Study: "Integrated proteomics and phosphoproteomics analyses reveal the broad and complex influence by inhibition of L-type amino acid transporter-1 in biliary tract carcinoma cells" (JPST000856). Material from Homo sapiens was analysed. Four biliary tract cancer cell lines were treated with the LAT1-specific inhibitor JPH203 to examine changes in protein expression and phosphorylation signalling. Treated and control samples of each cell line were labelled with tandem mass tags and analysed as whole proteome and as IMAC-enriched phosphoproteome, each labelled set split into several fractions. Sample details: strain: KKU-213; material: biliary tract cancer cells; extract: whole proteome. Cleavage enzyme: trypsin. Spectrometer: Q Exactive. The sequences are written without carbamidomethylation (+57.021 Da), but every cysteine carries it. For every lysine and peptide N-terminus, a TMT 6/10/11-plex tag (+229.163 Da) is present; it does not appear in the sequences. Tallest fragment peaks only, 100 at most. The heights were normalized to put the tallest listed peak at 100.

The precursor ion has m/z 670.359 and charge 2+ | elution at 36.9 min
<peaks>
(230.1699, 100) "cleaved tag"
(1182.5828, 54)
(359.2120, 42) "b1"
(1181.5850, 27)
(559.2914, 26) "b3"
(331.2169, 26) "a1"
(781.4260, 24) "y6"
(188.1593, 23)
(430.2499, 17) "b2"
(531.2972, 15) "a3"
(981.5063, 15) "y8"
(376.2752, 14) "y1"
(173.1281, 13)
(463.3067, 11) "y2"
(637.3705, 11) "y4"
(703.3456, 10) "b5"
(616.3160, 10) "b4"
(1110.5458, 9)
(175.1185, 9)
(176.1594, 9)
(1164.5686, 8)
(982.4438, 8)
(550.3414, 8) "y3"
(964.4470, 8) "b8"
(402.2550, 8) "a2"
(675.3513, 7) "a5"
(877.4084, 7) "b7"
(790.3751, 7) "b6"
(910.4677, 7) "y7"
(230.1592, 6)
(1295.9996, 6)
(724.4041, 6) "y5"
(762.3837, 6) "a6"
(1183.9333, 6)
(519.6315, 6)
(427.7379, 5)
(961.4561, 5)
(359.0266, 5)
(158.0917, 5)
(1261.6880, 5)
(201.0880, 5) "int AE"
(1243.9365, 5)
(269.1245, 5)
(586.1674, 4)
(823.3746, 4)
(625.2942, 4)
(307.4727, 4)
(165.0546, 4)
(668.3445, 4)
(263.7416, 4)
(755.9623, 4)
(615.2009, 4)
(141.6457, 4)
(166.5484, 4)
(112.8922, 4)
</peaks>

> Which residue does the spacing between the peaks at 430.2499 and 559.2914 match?
gap=129.0415; residue=glutamate (E); residue mass=129.0426

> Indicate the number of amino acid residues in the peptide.
9 residues in total.

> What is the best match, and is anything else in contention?
EAEGSSSSK
Posterior probability: 0.99
Lower-ranked matches: n/a

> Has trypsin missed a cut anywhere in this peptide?
No.

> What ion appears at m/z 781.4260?
m/z 781.4260 is y6: the last 6 residues (GSSSSK), charge 1+.

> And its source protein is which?
Mediator of RNA polymerase II transcription subunit 12 (MED12, Q93074), residues 648 to 656.